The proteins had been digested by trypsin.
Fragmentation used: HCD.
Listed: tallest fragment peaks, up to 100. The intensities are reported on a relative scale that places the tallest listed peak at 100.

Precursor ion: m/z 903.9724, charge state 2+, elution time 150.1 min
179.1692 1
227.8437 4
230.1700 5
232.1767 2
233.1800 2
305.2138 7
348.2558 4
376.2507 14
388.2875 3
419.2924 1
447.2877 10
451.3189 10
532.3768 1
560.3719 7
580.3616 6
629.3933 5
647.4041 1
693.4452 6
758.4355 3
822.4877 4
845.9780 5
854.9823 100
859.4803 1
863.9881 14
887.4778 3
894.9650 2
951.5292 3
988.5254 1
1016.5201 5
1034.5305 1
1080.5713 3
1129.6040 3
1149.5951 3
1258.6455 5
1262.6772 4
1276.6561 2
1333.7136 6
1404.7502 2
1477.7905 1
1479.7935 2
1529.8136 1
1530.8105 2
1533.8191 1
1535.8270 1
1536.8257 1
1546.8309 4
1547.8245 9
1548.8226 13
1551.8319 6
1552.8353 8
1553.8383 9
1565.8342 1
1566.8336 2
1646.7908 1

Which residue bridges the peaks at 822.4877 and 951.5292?
Peak-to-peak difference 129.0415; matches glutamate (E), residue mass 129.0426.

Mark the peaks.
prec-H3PO4^2 = 854.9823, b1 = 376.2507, y1 = 451.3189, b2 = 447.2877, intact tag = 305.2138, b3 = 560.3719, y2 = 580.3616, y9-H3PO4 = 1333.7136, y3 = 693.4452, b9-H3PO4 = 1258.6455, b4-H3PO4 = 629.3933, b7-H3PO4 = 1016.5201, y4 = 822.4877, y8-H3PO4 = 1262.6772, a1 = 348.2558, b6-H3PO4 = 887.4778, y7-H3PO4 = 1149.5951, b8-H3PO4 = 1129.6040, b5-H3PO4 = 758.4355, y5 = 951.5292, y6 = 1080.5713, prec-H2O^2 = 894.9650, a2 = 419.2924, a3 = 532.3768

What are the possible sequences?
#1 (tmtpro)-AALS(ph)EEELEK(tmtpro) - very high

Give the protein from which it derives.
Eukaryotic translation initiation factor 4 gamma 1 (EIF4G1, Q04637), residues 1235 to 1244.